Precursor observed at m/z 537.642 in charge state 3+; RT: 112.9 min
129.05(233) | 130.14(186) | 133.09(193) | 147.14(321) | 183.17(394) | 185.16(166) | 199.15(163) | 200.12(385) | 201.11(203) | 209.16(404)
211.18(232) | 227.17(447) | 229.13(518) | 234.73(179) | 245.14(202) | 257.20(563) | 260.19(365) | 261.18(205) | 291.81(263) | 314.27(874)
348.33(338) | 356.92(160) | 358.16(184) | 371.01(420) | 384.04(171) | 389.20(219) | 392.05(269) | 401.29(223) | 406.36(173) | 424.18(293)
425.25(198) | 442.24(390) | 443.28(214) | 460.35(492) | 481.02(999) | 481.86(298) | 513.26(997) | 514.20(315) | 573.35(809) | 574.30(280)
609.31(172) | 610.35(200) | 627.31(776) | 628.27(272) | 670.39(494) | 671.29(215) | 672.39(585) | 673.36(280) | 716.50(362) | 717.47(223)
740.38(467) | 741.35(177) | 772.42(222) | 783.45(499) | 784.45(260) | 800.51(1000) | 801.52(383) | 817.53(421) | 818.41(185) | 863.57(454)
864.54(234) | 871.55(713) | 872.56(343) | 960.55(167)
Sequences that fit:
1. (ac)-LASQANIAQVLAELK 0.85
2. none of these 0.15
Modifications: acetylation on the N-terminus
Formula: C71H123N19O23
Theoretical neutral mass: 1609.9039 Da
Cleavages seen: 13 of 14
Residues the ladder does not order: L1-A2
Fragment annotation: 147.14 is y(1), 199.15 is a(2), 209.16 is b(2)-H2O, 227.17 is b(2), 260.19 is y(2), 314.27 is b(3), 371.01 is b(7)++, 389.20 is y(3), 406.36 is b(8)++, 424.18 is b(4)-H2O, 442.24 is b(4), 460.35 is y(4), 513.26 is b(5), 514.20 is b(5) isotope, 573.35 is y(5), 574.30 is y(5) isotope, 609.31 is b(6)-H2O, 610.35 is b(6)-NH3, 627.31 is b(6), 628.27 is b(6) isotope, 672.39 is y(6), 673.36 is y(6) isotope, 740.38 is b(7), 741.35 is b(7) isotope, 800.51 is y(7), 801.52 is y(7) isotope, 871.55 is y(8), 872.56 is y(8) isotope

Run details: Species in the dataset: Homo sapiens and Mus musculus. Sample details: extract: in-gel tryptic digest. The enzyme used for digestion was trypsin. Instrument: Orbitrap Fusion Lumos, HCD. Fragment tolerance: 0.5 m/z.